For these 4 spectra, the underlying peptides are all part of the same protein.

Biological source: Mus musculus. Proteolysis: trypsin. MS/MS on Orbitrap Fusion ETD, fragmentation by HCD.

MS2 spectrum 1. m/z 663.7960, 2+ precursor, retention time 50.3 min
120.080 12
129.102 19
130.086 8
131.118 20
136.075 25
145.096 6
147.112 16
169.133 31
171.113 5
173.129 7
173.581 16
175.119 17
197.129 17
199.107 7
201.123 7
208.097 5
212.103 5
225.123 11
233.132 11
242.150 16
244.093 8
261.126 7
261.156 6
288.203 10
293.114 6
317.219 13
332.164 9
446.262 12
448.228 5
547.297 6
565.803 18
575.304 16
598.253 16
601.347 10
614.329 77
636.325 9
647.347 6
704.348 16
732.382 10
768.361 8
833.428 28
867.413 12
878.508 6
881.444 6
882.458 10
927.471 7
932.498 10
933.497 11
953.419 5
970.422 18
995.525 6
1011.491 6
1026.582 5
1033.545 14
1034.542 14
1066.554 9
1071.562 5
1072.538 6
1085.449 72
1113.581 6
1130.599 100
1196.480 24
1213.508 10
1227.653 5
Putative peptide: IQDCYEEEGLK
Estimated probability: 99%
Assigned peaks: y1-H2O at 129.102, y1-NH3 at 130.086, Imm-Y at 136.075, y1 at 147.112, b2-NH3 at 225.123, b2 at 242.150, y3 at 317.219, y4 at 446.262, y5 at 575.304, y10-H2O++ at 598.253, y6 at 704.348, y7 at 867.413, y8 at 970.422, y9 at 1085.449, y10-NH3 at 1196.480, y10 at 1213.508

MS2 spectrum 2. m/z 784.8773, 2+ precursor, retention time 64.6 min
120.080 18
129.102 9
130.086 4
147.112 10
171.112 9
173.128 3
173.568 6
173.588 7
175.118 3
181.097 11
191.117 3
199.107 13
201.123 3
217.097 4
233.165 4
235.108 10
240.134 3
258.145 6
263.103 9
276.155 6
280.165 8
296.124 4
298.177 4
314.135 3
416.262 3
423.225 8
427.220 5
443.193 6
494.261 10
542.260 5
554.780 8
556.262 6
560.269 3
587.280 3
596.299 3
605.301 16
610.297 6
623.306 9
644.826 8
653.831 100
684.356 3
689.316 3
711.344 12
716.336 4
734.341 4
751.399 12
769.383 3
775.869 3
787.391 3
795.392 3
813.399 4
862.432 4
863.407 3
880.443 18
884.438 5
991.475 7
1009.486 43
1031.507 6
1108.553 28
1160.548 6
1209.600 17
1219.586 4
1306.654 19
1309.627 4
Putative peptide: FDPTVEEKEAFEK
Estimated probability: 99%
Assigned peaks: Imm-F at 120.080, y1-H2O at 129.102, y1-NH3 at 130.086, y1 at 147.112, int PT-CO at 171.112, int TV-CO at 173.128, int PT-H2O at 181.097, int PT at 199.107, int TV at 201.123, a2 at 235.108, y2-H2O at 258.145, b2 at 263.103, y2 at 276.155, int PTV-H2O at 280.165, int DPT-H2O at 296.124, int PTV at 298.177, int DPT at 314.135, y3 at 423.225, int PTVE at 427.220, b4-H2O at 443.193, y4 at 494.261, b5-H2O at 542.260, y9++ at 554.780, int PTVEE at 556.262, b5 at 560.269, y10-H2O++ at 596.299, y10++ at 605.301, y5 at 623.306, y11-H2O++ at 644.826, y11++ at 653.831, int PTVEEK at 684.356, b6 at 689.316, y12++ at 711.344, y6 at 751.399, precursor-H2O++ at 775.869, y7-H2O at 862.432, y7-NH3 at 863.407, y7 at 880.443, y8-H2O at 991.475, y8 at 1009.486, y9 at 1108.553, y10 at 1209.600, y11 at 1306.654

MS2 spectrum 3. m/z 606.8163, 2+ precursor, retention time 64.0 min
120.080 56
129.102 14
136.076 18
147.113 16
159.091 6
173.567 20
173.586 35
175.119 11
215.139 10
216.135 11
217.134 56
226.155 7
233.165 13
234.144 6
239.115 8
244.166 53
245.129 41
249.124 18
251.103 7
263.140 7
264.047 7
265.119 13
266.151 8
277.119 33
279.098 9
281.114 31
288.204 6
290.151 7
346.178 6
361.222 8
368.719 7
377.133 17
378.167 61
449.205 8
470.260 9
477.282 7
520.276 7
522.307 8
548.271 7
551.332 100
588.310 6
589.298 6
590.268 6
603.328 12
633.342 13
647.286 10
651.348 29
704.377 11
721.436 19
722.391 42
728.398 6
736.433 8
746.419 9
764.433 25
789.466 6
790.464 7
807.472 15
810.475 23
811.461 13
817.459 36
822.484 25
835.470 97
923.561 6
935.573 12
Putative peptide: IGLHTELAPFD
Estimated probability: 99%
Assigned peaks: Imm-F at 120.080, y2 at 281.114, y3 at 378.167, y4 at 449.205, b5 at 522.307, b6-H2O at 633.342, b6 at 651.348, a7 at 736.433, b7-H2O at 746.419, b7 at 764.433, a8 at 807.472, b8-H2O at 817.459, b8 at 835.470

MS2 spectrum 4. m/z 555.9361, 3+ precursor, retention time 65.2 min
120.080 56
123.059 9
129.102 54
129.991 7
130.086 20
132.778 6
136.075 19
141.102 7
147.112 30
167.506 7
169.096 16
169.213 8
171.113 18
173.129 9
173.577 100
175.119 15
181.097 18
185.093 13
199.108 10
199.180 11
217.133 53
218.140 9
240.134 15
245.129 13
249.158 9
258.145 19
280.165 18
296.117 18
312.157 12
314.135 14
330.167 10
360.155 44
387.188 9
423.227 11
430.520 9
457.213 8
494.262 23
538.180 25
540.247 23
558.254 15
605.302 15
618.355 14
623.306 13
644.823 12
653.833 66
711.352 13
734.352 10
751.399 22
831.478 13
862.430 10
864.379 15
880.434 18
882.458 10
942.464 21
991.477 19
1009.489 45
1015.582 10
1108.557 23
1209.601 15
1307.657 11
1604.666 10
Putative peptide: PFDPTVEEKEAFEK
Estimated probability: 99%
Assigned peaks: Imm-F at 120.080, y1-H2O at 129.102, y1-NH3 at 130.086, y1 at 147.112, int PT-CO at 171.113, int PT-H2O at 181.097, int PT at 199.108, a2 at 217.133, b2 at 245.129, y2-H2O at 258.145, y5++ at 312.157, int DPT at 314.135, int TVE at 330.167, b3 at 360.155, int EEK at 387.188, y3 at 423.227, b4 at 457.213, y4 at 494.262, b5-H2O at 540.247, b5 at 558.254, y10++ at 605.302, y5 at 623.306, y11-H2O++ at 644.823, y11++ at 653.833, y12++ at 711.352, y6 at 751.399, y7-H2O at 862.430, y7 at 880.434, y8-H2O at 991.477, y8 at 1009.489, y9 at 1108.557, y10 at 1209.601

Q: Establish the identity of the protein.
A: Secretoglobin family 2B member 2 (Scgb2b2, Q6UGQ3).

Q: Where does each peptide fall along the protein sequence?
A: IGLHTELAPFD (40-50), PFDPTVEEKEAFEK (48-61), FDPTVEEKEAFEK (49-61), IQDCYEEEGLK (62-72).

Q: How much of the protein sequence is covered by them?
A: In residues: 33 of 114, or 29%.